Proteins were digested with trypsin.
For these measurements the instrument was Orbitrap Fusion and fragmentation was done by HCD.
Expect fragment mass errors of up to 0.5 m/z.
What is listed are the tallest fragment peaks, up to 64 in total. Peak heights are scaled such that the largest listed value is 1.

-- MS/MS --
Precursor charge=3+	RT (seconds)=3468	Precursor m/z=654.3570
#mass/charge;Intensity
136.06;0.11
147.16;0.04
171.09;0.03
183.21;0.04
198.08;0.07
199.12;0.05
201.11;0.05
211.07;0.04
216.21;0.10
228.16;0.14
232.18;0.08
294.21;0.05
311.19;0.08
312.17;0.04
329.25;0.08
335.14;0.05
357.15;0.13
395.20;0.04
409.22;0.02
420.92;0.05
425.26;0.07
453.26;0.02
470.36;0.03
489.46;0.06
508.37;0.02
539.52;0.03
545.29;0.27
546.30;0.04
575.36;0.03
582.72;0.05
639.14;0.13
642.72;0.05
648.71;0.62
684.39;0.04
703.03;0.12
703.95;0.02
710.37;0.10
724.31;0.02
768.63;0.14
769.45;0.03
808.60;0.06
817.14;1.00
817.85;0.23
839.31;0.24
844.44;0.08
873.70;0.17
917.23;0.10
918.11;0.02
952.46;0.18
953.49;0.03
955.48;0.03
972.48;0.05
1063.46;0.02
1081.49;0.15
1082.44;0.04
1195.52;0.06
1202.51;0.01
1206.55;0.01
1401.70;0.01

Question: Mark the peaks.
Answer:
y2 +GR: 232.18
y5 2+ +LLE: 294.21
y6 +P: 684.39
y8 2+ +HR: 489.46
y10 2+ +WL: 639.14
y11 2+ +Q: 703.03
y12 2+ +M: 768.63
y13 2+ +P: 817.14
y13 3+: 545.29
y14 2+ +L: 873.70
y15 2+ +S: 917.23
b2 +QS: 216.21
b3 +L: 329.25
b2-H2O: 198.08
b3-H2O: 311.19
precursor-H2O 3+: 648.71

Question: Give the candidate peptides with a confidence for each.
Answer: QSLPMQWLHRPLLEGR, near certain, 99%

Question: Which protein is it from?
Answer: E3 ubiquitin-protein ligase listerin (LTN1, O94822), residues 959 to 974.

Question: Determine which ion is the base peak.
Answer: The peak at m/z 817.14 comes from y13 2+, that is, the last 13 residues (PMQWLHRPLLEGR), charge 2+.

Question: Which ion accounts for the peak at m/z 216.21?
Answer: The identity of the m/z 216.21 peak is b2: the first 2 residues (QS), charge 1+.

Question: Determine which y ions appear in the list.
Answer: y2, y5, y6, y8, y10, y11, y12, y13, y14 and y15.